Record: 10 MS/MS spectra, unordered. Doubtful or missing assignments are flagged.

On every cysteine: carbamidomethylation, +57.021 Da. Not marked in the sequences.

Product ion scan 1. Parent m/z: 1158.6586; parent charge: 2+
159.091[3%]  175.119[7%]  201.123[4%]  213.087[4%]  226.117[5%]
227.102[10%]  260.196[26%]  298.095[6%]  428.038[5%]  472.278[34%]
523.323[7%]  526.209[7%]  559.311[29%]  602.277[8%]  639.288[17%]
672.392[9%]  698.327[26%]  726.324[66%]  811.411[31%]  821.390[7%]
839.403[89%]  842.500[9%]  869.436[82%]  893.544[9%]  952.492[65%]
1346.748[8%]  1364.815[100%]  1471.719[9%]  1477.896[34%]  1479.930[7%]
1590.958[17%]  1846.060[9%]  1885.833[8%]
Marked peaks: {"260.196": "y2+ +LK", "472.278": "y4+ +PD", "559.311": "y5+ +S", "672.392": "y6+ +L", "842.500": "y8+ +GL", "1364.815": "y13+", "1477.896": "y14+ +I", "201.123": "b2+ +SL", "726.324": "b6+", "839.403": "b7+ +I", "952.492": "b8+ +I", "1346.748": "b12+", "821.390": "b7-H2O+", "698.327": "a6+", "811.411": "a7+", "213.087": "internal-PD", "298.095": "internal-CH", "523.323": "internal-PALLQ", "526.209": "internal-LDCH"}
Top candidate: SLLDCHIIPALLQGLLSPDLK [99%]
Mods: only the fixed ones; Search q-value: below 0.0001

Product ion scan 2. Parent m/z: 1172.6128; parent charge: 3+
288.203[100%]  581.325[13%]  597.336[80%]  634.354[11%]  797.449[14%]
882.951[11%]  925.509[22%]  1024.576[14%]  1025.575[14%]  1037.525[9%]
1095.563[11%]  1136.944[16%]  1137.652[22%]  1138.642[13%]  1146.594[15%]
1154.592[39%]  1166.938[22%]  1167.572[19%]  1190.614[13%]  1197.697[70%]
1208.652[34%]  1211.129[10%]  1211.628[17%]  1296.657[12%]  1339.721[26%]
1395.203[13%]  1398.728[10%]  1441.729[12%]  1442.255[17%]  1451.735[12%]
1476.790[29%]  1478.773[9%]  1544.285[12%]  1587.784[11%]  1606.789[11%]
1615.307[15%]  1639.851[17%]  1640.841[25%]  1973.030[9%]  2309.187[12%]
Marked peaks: {"288.203": "y2+ +LR", "597.336": "y5+ +PPD", "797.449": "y7+ +SL", "925.509": "y8+ +Q", "1024.576": "y9+ +V", "1137.652": "y10+ +I", "1339.721": "y12+ +SD", "1476.790": "y13+ +H", "1639.851": "y14+ +Y", "1973.030": "y17+ +GYI", "1037.525": "y18++ +T", "1154.592": "y20++ +PH", "1211.129": "y21++ +L", "1441.729": "y26++", "634.354": "b6+", "1095.563": "b11+", "1208.652": "b12+ +L", "1395.203": "b26-NH3++", "1451.735": "b27-NH3++", "1166.938": "p-NH3+++", "1025.575": "y9+ isotope", "1211.628": "y21++ isotope", "1640.841": "y14+ isotope"}
Top candidate: KTLSGFSSTSVLPHTGYIYHSDIVQSLPPDLR [90%]
Mods: none; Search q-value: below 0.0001

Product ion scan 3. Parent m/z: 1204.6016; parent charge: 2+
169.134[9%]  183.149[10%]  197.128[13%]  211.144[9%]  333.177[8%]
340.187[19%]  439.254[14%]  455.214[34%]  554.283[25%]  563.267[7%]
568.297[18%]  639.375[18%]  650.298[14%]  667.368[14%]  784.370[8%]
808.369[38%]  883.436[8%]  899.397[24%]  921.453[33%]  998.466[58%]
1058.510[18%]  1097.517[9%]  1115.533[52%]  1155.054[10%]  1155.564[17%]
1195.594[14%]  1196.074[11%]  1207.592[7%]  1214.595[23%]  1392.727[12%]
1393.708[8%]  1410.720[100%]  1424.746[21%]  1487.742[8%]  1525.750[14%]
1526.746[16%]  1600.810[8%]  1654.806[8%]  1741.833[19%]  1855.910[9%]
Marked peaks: {"333.177": "y3+ +EGK", "563.267": "y5+ +TE", "650.298": "y6+ +S", "808.369": "y8+ +GT", "921.453": "y9+ +L", "1058.510": "y10+ +H", "1115.533": "y11+ +G", "1214.595": "y12+ +V", "1410.720": "y14+ +PV", "1525.750": "y15+ +D", "1654.806": "y16+ +E", "1741.833": "y17+ +S", "1155.054": "y22++", "197.128": "b2+ +VP", "439.254": "b4+ +LE", "554.283": "b5+ +D", "667.368": "b6+ +L", "883.436": "b8+ +SE", "998.466": "b9+ +D", "1487.742": "b14+", "1600.810": "b15+ +L", "1097.517": "y11-H2O+", "1393.708": "y14-NH3+", "169.134": "a2+", "639.375": "a6+", "1195.594": "p-H2O++", "1196.074": "p-NH3++", "183.149": "internal-PL-CO", "211.144": "internal-PL", "340.187": "internal-PLE", "455.214": "internal-PLED", "568.297": "internal-PLEDL", "1155.564": "y22++ isotope", "1526.746": "y15+ isotope"}
Top candidate: VPLEDLSEDPVVGHLGTSTEEGK [99%]
Mods: none; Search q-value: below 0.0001

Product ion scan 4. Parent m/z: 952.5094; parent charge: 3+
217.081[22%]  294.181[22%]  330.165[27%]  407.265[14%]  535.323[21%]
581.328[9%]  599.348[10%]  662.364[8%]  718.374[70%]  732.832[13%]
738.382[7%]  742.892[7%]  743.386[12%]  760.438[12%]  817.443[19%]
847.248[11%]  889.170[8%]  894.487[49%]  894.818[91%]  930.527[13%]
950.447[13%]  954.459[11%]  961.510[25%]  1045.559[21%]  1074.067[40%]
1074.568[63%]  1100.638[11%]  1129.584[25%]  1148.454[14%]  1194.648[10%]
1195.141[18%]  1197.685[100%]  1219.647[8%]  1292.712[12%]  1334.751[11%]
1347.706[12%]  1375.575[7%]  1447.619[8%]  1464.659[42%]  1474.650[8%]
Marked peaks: {"718.374": "y6+", "817.443": "y7+ +V", "930.527": "y8+ +L", "1100.638": "y10+ +GL", "1197.685": "y11+ +P", "599.348": "y11++", "1334.751": "y12+ +H", "961.510": "y18++", "1045.559": "y20++ +PA", "1074.067": "y21++ +G", "1194.648": "y23++ +LQ", "1292.712": "y25++ +PV", "894.487": "y26+++ +P", "581.328": "b6+", "1129.584": "y22-NH3++", "294.181": "internal-PPV", "407.265": "internal-PPVL", "535.323": "internal-PPVLQ", "894.818": "y26+++ isotope", "1074.568": "y21++ isotope", "1195.141": "y23++ isotope"}
Top candidate: SSPPVLQGPAPAGFSQHPGLLVPHTHAR [90%]
Mods: none; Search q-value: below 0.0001

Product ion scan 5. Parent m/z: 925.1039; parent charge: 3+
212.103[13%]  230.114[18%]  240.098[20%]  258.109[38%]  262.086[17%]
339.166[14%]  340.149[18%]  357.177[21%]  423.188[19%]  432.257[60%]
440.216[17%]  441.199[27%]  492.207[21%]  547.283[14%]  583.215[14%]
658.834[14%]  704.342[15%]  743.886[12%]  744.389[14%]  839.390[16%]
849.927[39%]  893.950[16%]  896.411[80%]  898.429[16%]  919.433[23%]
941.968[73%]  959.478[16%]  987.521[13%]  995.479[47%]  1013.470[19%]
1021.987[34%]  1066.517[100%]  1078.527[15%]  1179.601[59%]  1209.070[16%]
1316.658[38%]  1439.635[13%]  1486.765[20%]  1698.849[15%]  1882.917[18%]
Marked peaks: {"432.257": "y4+", "547.283": "y5+ +D", "839.390": "y7+ +YE", "896.411": "y8+ +G", "995.479": "y9+ +V", "1066.517": "y10+ +A", "1179.601": "y11+ +L", "1316.658": "y12+ +H", "658.834": "y12++", "1486.765": "y14+ +GL", "743.886": "y14++", "1698.849": "y16+ +PD", "849.927": "y16++", "1882.917": "y18+ +PS", "941.968": "y18++", "1021.987": "y19++ +C", "1078.527": "y20++ +L", "1209.070": "y22++ +TC", "258.109": "b2+ +QE", "357.177": "b3+ +V", "1013.470": "y19-NH3++", "240.098": "b2-H2O+", "339.166": "b3-H2O+", "340.149": "b3-NH3+", "440.216": "b4-H2O+", "441.199": "b4-NH3+", "1439.635": "b13-H2O+", "230.114": "a2+", "919.433": "p-NH3+++", "262.086": "internal-TC", "744.389": "y14++ isotope"}
Top candidate: QEVTCLCPSPDGLHLAVGYEDGSIR [99%]
Mods: only the fixed ones; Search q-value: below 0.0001

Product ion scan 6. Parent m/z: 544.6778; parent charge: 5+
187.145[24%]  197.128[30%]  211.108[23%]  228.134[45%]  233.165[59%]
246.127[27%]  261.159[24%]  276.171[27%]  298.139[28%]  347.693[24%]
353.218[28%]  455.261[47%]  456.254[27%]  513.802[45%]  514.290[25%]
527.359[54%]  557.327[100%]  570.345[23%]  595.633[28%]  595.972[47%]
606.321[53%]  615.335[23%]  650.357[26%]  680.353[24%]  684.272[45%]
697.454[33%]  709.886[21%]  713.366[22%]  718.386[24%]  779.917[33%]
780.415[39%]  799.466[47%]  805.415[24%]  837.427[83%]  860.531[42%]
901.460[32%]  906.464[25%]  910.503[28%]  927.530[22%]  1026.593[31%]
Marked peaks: {"557.327": "y5+", "799.466": "y7+ +NK", "927.530": "y8+ +Q", "1026.593": "y9+ +V", "513.802": "y9++", "570.345": "y10++ +L", "650.357": "y11++ +C", "276.171": "b2+ +FK", "910.503": "y8-NH3+", "455.261": "b4-NH3+", "228.134": "b4-NH3++", "456.254": "b8-H2O++", "298.139": "internal-PEA"}
Top candidate: FKPVIGTWDCDTCLVQNKPEAIK [90%]
Mods: only the fixed ones; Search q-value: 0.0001

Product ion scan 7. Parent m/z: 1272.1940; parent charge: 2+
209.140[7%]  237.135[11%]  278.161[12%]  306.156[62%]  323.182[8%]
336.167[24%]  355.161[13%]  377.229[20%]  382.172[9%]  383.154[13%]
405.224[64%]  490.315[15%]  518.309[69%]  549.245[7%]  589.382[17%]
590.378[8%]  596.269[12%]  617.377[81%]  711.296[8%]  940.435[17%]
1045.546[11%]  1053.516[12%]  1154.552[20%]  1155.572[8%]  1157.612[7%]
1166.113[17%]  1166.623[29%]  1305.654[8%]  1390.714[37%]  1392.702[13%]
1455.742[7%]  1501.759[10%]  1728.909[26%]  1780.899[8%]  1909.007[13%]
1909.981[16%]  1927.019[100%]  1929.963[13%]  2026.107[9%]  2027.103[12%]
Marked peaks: {"1045.546": "y11+", "1390.714": "y14+ +PTF", "1728.909": "y17+ +PIQ", "1927.019": "y19+ +PT", "1166.113": "y23++", "518.309": "b5+", "617.377": "b6+ +V", "1501.759": "y15-NH3+", "1909.007": "y19-H2O+", "1909.981": "y19-NH3+", "1157.612": "y23-NH3++", "490.315": "a5+", "589.382": "a6+", "209.140": "internal-HV-CO", "237.135": "internal-HV", "306.156": "internal-PAH", "405.224": "internal-VPAH", "1166.623": "y23++ isotope"}
Top candidate: IVPAHVPTPIQPTFGGATHSAFGLK [90%]
Mods: none; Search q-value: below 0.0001

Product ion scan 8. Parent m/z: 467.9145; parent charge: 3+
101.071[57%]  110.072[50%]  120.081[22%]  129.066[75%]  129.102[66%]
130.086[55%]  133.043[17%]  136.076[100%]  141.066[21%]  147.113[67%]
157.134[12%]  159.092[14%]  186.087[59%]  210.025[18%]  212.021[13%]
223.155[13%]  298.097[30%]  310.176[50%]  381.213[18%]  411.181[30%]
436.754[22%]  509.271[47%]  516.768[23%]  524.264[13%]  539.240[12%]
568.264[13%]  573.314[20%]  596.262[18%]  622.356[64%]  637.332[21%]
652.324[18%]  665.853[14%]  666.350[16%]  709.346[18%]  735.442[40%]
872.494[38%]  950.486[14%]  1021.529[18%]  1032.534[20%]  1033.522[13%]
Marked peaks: {"147.113": "y1+ +K", "310.176": "y2+ +Y", "381.213": "y3+ +A", "509.271": "y5+ +GA", "622.356": "y6+ +L", "735.442": "y7+ +I", "872.494": "y8+ +H", "436.754": "y8++", "1032.534": "y9+ +C", "516.768": "y9++", "573.314": "y10++ +L", "637.332": "y12++ +GA", "665.853": "y13++ +G", "129.066": "b2+ +AG", "186.087": "b3+ +G", "950.486": "b10+", "1021.529": "b11+ +A", "129.102": "y1-H2O+", "130.086": "y1-NH3+", "101.071": "a2+", "298.097": "internal-CH", "411.181": "internal-LCH", "524.264": "internal-LCHI", "110.072": "immonium H", "133.043": "immonium C(cam)", "136.076": "immonium Y", "666.350": "y13++ isotope"}
Top candidate: AGGALCHILGAAYK [99%]
Mods: only the fixed ones; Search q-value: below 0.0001

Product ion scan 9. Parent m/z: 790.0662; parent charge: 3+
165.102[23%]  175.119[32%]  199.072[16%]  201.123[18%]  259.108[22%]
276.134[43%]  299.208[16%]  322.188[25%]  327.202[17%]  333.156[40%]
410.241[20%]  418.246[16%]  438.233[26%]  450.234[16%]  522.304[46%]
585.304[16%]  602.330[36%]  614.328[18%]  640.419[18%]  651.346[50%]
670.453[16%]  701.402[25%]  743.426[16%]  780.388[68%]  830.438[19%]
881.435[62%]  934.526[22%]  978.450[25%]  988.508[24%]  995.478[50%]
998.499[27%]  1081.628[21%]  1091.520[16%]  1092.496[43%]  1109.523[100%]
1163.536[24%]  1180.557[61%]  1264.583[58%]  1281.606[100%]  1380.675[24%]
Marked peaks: {"175.119": "y1+ +R", "322.188": "y2+ +F", "522.304": "y4+ +SL", "651.346": "y5+ +E", "780.388": "y6+ +E", "881.435": "y7+ +T", "995.478": "y8+ +N", "1109.523": "y9+ +N", "1180.557": "y10+ +A", "1281.606": "y11+ +T", "1380.675": "y12+ +V", "276.134": "b2+ +FQ", "333.156": "b3+ +G", "602.330": "b6+ +LGV", "701.402": "b7+ +V", "830.438": "b8+ +E", "988.508": "b10+ +SA", "418.246": "y3-NH3+", "978.450": "y8-NH3+", "1091.520": "y9-H2O+", "1092.496": "y9-NH3+", "1163.536": "y10-NH3+", "1264.583": "y11-NH3+", "259.108": "b2-NH3+", "585.304": "b6-NH3+", "201.123": "internal-VT", "327.202": "internal-GLGV"}
Top candidate: FQGLGVVESAVTANNTEESLFR [99%]
Mods: none; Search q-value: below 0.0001

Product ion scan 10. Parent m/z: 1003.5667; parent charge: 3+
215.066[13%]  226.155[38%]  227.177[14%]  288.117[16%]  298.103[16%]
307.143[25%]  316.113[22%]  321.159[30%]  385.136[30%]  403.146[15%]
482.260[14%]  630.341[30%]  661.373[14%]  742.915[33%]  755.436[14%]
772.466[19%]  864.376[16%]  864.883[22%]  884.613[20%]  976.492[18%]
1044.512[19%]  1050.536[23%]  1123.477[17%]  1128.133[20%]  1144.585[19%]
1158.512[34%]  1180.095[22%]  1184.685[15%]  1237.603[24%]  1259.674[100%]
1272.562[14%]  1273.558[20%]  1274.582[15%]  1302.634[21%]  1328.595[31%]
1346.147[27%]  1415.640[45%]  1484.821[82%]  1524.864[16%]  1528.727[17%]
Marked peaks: {"772.466": "y6+", "1259.674": "y11+", "630.341": "y11++", "1484.821": "y13+ +PK", "742.915": "y13++", "227.177": "b2+ +IL", "755.436": "b7+", "1524.864": "b14+", "288.117": "internal-EAS"}
Top candidate: ILEASQLKETLQAVPKPGAFDLEQVKR [60%] / none of these [40%]

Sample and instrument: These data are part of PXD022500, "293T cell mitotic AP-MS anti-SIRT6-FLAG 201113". Sample organism: Homo sapiens. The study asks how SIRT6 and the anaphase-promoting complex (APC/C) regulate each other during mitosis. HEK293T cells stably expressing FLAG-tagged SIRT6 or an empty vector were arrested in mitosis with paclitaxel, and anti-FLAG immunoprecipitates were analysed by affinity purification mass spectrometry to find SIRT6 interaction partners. Digestion enzyme: trypsin. The mass spectrometer used was Q Exactive HF, with HCD as the fragmentation method.